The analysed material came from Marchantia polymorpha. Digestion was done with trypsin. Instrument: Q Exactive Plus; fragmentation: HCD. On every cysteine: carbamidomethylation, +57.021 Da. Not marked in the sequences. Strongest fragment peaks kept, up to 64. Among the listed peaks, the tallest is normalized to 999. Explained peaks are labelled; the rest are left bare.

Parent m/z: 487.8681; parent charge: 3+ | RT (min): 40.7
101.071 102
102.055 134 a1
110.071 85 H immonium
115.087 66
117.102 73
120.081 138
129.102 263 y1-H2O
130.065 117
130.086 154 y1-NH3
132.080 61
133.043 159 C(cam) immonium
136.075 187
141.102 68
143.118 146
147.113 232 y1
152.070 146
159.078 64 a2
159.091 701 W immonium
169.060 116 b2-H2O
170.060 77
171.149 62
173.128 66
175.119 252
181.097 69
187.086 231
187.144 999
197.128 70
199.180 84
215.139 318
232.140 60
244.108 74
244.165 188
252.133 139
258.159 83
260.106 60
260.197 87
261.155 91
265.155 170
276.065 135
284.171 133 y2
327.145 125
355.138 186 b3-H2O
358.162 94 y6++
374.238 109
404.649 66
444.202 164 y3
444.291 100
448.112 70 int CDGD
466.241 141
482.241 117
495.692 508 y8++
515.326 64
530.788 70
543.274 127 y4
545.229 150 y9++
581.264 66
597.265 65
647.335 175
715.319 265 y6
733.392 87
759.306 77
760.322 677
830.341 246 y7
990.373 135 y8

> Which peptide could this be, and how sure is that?
EGWVCDGDVCHK (0.99)

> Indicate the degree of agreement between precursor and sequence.
The error is +0.8 ppm, given a calculated m/z of 487.8677.

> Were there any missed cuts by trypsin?
None.

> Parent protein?
protein-disulfide reductase (Mp_3g20240, A0AAF6B2V3), residues 620 to 631; the same sequence is also encoded elsewhere (other genes: 1).

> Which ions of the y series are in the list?
y1, y2, y3, y4, y6, y7, y8 and y9.